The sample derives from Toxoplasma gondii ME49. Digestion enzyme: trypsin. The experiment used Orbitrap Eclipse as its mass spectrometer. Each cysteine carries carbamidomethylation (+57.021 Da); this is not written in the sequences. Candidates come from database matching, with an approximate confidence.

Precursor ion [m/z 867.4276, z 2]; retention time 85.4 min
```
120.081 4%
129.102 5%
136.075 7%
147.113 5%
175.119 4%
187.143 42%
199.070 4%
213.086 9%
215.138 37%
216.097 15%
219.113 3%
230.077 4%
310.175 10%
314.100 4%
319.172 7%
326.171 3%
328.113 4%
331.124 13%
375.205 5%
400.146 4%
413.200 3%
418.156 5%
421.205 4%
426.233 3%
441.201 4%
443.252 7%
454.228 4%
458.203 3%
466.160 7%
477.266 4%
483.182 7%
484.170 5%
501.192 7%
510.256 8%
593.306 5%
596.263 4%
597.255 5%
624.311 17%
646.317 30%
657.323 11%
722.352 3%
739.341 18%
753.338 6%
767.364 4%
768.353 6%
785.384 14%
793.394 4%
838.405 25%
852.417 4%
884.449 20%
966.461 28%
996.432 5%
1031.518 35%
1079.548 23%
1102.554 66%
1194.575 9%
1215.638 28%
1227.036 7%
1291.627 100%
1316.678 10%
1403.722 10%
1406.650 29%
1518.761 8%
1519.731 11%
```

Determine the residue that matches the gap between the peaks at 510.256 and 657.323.
Difference 147.067, in line with phenylalanine (F) (residue mass 147.068).

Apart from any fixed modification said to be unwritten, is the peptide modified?
No, nothing to report.

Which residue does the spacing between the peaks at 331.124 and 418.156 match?
With a residue mass of 87.032, serine (S) matches the gap of 87.032.

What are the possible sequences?
TNDSTIAFVQFAEYK (very strong)

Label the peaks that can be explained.
120.08 [F immonium], 129.10 [y1-H2O], 136.08 [Y immonium], 147.11 [y1], 187.14 [int. TI-CO], 199.07 [b2-NH3], 215.14 [int. TI], 216.10 [b2], 219.11 [int. AF], 230.08 [int. ND], 310.18 [y2], 314.10 [b3-NH3], 331.12 [b3], 375.21 [int. FVQ], 400.15 [b4-H2O], 418.16 [b4], 421.21 [y3-H2O], 501.19 [b5-H2O], 510.26 [y4], 657.32 [y5], 767.36 [y6-H2O], 768.35 [y6-NH3], 785.38 [y6], 884.45 [y7], 1031.52 [y8], 1102.55 [y9], 1215.64 [y10], 1316.68 [y11], 1403.72 [y12], 1406.65 [b13-H2O]

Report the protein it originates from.
Splicing factor SF2 (SF2, S8FCU4), residues 56 to 70.

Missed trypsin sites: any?
Zero.

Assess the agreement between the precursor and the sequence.
Theoretical m/z = 867.4227, thus error = +5.7 ppm.